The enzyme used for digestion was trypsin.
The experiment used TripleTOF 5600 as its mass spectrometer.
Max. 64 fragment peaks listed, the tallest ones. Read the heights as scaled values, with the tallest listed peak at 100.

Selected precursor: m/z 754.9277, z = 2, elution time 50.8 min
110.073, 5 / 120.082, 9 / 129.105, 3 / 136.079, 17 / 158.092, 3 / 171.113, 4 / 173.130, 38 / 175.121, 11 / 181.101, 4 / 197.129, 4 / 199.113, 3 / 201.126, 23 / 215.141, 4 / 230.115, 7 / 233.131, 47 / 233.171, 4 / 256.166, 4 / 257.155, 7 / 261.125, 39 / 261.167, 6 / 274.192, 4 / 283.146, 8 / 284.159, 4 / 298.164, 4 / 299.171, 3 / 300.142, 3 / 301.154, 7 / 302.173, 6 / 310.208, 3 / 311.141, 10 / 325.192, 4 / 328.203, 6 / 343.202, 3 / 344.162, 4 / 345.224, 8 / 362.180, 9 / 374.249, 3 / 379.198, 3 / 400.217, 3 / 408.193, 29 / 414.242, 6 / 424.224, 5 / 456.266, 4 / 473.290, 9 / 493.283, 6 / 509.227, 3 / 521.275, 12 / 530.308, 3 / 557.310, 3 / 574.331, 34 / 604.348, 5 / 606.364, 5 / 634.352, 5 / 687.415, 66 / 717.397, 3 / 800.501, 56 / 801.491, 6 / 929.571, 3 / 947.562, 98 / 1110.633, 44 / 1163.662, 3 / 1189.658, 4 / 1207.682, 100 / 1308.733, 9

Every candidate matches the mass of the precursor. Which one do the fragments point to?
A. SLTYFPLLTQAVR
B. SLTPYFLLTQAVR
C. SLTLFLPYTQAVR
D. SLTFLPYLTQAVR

B. In terms of matched b and y ions, the counts are 12 for A, 14 for B, 10 for C and 11 for D.

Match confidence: 0.99
Interpreted peaks: 120.082 imm. F, 136.079 imm. Y, 158.092 y1-NH3, 171.113 internal-AV, 173.130 a2, 175.121 y1, 197.129 internal-LT-H2O, 201.126 b2, 215.141 internal-LT, 230.115 internal-TQ, 233.131 internal-PY-CO, 261.125 internal-PY, 274.192 y2, 283.146 internal-YF-CO, 284.159 b3-H2O, 299.171 internal-QAV, 301.154 internal-TQA, 302.173 b3, 311.141 internal-YF, 328.203 y3-NH3, 345.224 y3, 400.217 internal-TQAV, 408.193 internal-PYF, 424.224 internal-YFL, 473.290 y4, 521.275 internal-PYFL, 557.310 y5-NH3, 574.331 y5, 604.348 y10++, 687.415 y6, 800.501 y7, 929.571 y8-H2O, 947.562 y8, 1110.633 y9, 1189.658 y10-H2O, 1207.682 y10, 1308.733 y11